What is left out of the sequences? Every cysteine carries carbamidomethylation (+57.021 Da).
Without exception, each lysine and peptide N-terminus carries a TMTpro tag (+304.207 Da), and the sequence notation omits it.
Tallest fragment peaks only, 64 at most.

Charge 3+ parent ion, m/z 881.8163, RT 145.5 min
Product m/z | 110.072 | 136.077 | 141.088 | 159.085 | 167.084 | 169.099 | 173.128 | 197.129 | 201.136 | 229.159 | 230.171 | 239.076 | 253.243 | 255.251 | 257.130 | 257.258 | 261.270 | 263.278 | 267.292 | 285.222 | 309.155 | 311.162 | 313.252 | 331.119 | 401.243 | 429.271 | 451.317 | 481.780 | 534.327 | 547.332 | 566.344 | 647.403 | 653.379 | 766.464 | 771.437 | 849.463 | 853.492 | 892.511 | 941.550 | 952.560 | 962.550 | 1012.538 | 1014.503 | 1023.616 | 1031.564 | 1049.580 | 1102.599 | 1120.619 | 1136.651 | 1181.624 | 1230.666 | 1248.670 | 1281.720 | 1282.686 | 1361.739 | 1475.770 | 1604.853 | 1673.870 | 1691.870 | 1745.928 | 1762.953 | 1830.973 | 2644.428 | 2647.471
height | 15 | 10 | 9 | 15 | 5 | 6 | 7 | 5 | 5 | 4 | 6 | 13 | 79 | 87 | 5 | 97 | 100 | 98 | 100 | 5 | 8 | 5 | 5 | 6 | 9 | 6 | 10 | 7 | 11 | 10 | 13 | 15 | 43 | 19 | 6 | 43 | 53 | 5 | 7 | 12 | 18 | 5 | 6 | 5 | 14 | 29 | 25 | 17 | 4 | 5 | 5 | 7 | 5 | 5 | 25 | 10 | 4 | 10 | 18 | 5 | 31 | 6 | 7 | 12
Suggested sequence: TQLSDLSAQLENSVSLSDK
Chance of being right: 99%
Formula: C100[13C]14H193N25[15N]4O41 | Share of listed intensity explained: 32% | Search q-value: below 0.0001 | Observed mass: 2642.427 Da
Annotated peaks:
451.317 y1 +K
566.344 y2 +D
653.379 y3 +S
766.464 y4 +L
853.492 y5 +S
952.560 y6 +V
1282.686 y9 +ENS
534.327 b2 +TQ
647.403 b3 +L
849.463 b5 +SD
962.550 b6 +L
1049.580 b7 +S
1120.619 b8 +A
1248.670 b9 +Q
1361.739 b10 +L
1604.853 b12 +EN
1691.870 b13 +S
1031.564 b7-18
1102.599 b8-18
1230.666 b9-18
1673.870 b13-18

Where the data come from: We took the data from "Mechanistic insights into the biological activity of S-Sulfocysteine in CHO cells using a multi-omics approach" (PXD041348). Sample species: Cricetulus griseus. Experimental condition: run type: fraction series; strain: CHO-K1 GS; material: cells; extract: tryptic peptides, high pH reversed-phase fraction; fraction: fraction 3. The digest was prepared with trypsin. Analysis was carried out on timsTOF Pro.